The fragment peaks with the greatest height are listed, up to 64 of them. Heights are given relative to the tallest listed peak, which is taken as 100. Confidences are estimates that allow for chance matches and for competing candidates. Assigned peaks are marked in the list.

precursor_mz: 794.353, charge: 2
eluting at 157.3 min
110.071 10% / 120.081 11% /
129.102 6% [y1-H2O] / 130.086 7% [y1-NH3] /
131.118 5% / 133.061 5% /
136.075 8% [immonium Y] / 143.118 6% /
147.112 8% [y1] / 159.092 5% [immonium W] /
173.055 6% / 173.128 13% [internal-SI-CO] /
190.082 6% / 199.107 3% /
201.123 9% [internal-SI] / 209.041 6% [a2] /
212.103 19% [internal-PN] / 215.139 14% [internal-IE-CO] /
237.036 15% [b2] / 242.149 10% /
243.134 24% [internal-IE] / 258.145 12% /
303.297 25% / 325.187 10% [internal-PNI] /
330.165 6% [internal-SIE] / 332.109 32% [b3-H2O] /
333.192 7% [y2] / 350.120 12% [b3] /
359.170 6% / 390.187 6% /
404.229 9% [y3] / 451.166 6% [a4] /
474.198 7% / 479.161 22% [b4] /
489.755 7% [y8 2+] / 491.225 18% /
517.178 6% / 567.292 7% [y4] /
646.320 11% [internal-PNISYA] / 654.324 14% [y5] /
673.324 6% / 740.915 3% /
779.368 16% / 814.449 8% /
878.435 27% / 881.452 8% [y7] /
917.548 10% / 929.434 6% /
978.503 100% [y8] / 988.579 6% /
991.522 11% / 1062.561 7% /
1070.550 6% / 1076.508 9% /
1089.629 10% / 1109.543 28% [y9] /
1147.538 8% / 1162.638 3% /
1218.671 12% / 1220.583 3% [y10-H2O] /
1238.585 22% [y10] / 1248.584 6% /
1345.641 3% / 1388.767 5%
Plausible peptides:
* C(mmts)SIEMPNISYAWK: 0.99
Modified residues: methylthio (MMTS) blocking on C1
Chemical formula: C70H106N16O20S3
Monoisotopic mass: 1586.6931 Da
Intensity explained: 59%
Cleavages seen: 10 of 12
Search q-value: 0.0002
Observed mass: 1586.691 Da

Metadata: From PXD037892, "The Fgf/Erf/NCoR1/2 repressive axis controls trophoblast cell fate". Sample origin: Mus musculus. Experimental condition: strain: TSGFP trophoblast stem cell line; material: trophoblast stem cells; genotype: Tbl1x-3xFlag overexpression; treatment: PD0325901; dose: 3 µM; extract: anti-FLAG co-immunoprecipitation of nuclear extract, on-bead digest; method: Q Exactive HF. Proteolysis: trypsin. The technique used to fragment the peptides was HCD.